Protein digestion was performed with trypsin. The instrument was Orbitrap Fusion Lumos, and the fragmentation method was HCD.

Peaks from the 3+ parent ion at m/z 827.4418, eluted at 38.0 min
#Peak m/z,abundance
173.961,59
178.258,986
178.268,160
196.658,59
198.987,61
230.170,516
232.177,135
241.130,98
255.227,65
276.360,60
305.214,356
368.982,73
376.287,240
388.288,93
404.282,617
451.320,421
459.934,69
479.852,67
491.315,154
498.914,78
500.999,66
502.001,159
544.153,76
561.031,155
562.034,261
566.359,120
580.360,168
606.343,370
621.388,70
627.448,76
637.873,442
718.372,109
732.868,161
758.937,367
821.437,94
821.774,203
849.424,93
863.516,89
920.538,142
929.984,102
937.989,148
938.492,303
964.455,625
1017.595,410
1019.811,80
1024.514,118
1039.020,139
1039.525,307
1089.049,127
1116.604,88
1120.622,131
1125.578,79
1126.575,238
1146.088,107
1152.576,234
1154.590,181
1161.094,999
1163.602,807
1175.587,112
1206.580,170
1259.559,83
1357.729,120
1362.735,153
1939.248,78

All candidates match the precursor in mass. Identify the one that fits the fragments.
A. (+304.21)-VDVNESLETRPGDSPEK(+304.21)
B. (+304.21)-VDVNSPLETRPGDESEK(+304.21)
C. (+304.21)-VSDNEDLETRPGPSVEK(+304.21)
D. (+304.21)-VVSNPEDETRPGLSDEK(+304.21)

Candidate C: (+304.21)-VSDNEDLETRPGPSVEK(+304.21). The counts of b and y ions that match are 4 for A, 4 for B, 15 for C and 4 for D.

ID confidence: 99%
What each peak is: 451.320 -> y(1)+; 580.360 -> y(2)+; 863.516 -> y(5)+; 920.538 -> y(6)+; 1017.595 -> y(7)+; 637.873 -> y(9)++; 758.937 -> y(11)++; 937.989 -> y(14)++; 1039.020 -> y(16)++; 404.282 -> b(1)+; 491.315 -> b(2)+; 606.343 -> b(3)+; 849.424 -> b(5)+; 964.455 -> b(6)+; 1206.580 -> b(8)+; 376.287 -> a(1)+; 821.437 -> parent-H2O+++; 821.774 -> parent-NH3+++; 305.214 -> whole tag; 938.492 -> y(14)++ 13C; 1039.525 -> y(16)++ 13C